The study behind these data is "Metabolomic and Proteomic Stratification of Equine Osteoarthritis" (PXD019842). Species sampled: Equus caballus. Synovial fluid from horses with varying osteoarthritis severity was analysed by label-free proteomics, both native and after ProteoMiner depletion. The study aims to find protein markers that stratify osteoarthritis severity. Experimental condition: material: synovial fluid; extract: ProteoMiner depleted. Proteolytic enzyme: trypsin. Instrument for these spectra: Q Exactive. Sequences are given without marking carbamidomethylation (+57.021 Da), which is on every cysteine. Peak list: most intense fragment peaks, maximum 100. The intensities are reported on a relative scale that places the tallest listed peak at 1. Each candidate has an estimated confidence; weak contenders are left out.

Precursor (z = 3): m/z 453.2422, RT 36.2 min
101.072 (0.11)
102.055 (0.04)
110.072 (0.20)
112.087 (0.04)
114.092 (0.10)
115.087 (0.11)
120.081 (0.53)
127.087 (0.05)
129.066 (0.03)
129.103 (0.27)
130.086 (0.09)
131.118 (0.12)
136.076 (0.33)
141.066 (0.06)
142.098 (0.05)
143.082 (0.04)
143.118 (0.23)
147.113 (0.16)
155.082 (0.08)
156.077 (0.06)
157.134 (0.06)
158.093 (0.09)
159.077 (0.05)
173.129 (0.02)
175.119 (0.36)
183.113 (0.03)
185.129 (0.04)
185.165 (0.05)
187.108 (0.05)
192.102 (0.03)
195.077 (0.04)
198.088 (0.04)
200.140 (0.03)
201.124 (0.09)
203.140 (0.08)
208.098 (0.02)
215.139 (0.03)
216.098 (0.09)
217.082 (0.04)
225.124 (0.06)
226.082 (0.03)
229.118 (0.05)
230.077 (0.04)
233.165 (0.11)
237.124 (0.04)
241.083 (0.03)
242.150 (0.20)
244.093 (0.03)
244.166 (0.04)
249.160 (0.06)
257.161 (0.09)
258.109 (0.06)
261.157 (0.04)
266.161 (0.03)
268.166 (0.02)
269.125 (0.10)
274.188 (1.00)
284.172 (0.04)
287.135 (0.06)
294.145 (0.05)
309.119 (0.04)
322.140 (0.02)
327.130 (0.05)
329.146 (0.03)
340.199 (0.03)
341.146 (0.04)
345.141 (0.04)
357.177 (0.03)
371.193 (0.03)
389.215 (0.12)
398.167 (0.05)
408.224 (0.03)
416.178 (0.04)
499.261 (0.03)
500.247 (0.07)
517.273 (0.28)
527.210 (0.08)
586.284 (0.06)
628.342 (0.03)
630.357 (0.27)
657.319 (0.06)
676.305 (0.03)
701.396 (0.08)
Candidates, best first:
#1 LQETNAALQDVR, 99%
PTMs: none | Molecular formula: C56H96N18O21 | Theoretical neutral mass: 1356.6997 Da | Explained intensity: 43% | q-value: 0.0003 | Source protein: Cartilage oligomeric matrix protein (COMP, F6U3D3) | Residues whose order the peaks leave open: L1-Q2, T4-N5
Matched peaks:
y2+: 274.19
y1+: 175.12
y4+: 517.27
y5+: 630.36
b2+: 242.15
y3+: 389.22
imm. Q: 101.07
int(TNA-H2O): 269.13
y2-NH3+: 257.16
y1-NH3+: 158.09
y6+: 701.40
y4-NH3+: 500.25
int(TNA): 287.14
b6+: 657.32
b5+: 586.28
b2-NH3+: 225.12
int(ETN-H2O): 327.13
imm. E: 102.06
int(ETN): 345.14
imm. R-NH3: 112.09
int(ETNA): 416.18
b3+: 371.19
y4-H2O+: 499.26
int(LQD): 357.18